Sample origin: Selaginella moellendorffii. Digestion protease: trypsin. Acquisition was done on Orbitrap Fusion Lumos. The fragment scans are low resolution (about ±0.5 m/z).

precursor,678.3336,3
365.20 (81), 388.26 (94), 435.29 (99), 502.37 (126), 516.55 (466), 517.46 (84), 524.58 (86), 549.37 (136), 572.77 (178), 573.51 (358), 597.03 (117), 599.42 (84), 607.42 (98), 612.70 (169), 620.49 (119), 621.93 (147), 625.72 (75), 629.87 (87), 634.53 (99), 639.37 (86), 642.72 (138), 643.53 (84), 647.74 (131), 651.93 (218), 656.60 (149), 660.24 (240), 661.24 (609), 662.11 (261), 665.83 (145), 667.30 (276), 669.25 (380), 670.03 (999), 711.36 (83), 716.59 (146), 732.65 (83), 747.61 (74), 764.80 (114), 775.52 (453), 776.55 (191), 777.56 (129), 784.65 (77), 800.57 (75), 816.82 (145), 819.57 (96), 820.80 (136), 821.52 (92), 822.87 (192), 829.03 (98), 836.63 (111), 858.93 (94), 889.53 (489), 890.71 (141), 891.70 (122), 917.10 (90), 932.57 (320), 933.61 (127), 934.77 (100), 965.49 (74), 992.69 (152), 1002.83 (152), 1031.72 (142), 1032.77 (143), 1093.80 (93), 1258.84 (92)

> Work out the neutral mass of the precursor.
Computed: 2031.979 Da. Method: (m/z − 1.00728) × 3.

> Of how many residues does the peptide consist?
Residue count: 17.

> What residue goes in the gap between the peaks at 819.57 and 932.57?
Spacing 113.00 -> leucine or isoleucine (L/I), residue mass 113.08.

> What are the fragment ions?
y7 = 889.53; b9(2+) = 516.55; y6 = 775.52; b8 = 932.57; y6+i = 776.55; b9 = 1031.72; y7+i = 890.71; y4 = 549.37; b8+i = 933.61; y3 = 435.29; b7 = 819.57; b11 = 1258.84; b11(2+) = 629.87

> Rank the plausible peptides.
M[Oxidation]DADLWALVLNPENPYR
Match probability: 0.99